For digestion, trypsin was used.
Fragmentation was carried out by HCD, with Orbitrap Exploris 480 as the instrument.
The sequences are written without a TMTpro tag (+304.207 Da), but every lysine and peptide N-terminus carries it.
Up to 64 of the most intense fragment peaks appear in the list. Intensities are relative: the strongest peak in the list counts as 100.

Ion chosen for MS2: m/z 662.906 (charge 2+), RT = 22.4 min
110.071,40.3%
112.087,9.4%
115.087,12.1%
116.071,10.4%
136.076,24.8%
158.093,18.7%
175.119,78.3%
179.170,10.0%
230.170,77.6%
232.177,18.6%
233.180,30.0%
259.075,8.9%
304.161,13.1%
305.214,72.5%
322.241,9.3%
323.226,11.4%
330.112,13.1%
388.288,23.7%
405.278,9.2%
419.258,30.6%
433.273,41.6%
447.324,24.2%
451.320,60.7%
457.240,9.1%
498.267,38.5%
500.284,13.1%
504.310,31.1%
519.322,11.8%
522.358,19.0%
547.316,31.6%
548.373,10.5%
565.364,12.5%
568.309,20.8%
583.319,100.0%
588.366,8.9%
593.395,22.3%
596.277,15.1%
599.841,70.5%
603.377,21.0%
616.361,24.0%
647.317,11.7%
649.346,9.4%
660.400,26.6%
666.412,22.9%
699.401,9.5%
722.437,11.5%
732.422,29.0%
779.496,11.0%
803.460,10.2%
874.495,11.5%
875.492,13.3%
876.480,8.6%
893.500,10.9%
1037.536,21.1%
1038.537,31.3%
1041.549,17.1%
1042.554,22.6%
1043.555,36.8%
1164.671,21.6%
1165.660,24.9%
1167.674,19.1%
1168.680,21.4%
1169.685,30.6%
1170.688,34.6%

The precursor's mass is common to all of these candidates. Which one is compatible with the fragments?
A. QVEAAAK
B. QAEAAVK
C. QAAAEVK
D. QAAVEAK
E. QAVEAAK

E, namely QAVEAAK. b and y ions with a match: 7 for A, 4 for B, 4 for C, 6 for D and 10 for E.

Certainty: high
Peak annotations: 305.214 [intact tag], 405.278 [a1], 433.273 [b1], 451.320 [y1], 504.310 [b2], 522.358 [y2], 593.395 [y3], 603.377 [b3], 722.437 [y4], 732.422 [b4], 803.460 [b5], 874.495 [b6]